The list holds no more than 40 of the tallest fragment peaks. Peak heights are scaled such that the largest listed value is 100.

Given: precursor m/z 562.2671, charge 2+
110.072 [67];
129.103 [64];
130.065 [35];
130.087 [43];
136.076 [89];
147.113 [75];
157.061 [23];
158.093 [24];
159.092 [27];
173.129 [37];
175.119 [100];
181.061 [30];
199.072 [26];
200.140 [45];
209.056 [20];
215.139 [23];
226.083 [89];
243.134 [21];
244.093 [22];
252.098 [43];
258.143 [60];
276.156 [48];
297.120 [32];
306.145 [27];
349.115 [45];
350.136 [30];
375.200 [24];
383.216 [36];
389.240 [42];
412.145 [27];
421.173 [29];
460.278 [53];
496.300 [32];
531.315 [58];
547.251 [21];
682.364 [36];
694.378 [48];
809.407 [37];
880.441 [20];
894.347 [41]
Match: ENADYAALEK
ID confidence: 99%
Close rivals: nothing close
Modified residues: none; Molecular formula: C48H74N12O19; Calculated mass: 1122.5193 Da; Intensity explained: 57%; Bond coverage: 8 of 9; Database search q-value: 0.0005; Source protein: Protein NipSnap (LOC118274524, A0A2H1VIT7); Order not fixed by the main ion series: E1-N2
Ions assigned: 129.103 y1-H2O; 130.087 y1-NH3; 136.076 immonium Y; 147.113 y1; 215.139 LE-CO internal; 226.083 b2-H2O; 243.134 LE internal; 244.093 b2; 258.143 y2-H2O; 276.156 y2; 297.120 b3-H2O; 306.145 YAA internal; 350.136 ADY internal; 389.240 y3; 412.145 b4-H2O; 421.173 ADYA internal; 460.278 y4; 531.315 y5; 694.378 y6; 809.407 y7; 880.441 y8

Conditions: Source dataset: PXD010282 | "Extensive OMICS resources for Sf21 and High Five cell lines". Organisms in this study: Spodoptera frugiperda and Trichoplusia ni. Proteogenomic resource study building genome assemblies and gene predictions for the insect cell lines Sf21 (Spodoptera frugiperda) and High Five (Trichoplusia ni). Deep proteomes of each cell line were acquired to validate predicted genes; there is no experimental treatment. Sample conditions: strain: Sf21; material: cells; extract: tryptic peptides, high pH reversed-phase prefractionated; method: MaxQuant Andromeda peak list, HCD FTMS. The peptides come from proteins digested with trypsin. Multiply charged fragments may be listed at their singly charged m/z, since the data were charge-deconvoluted.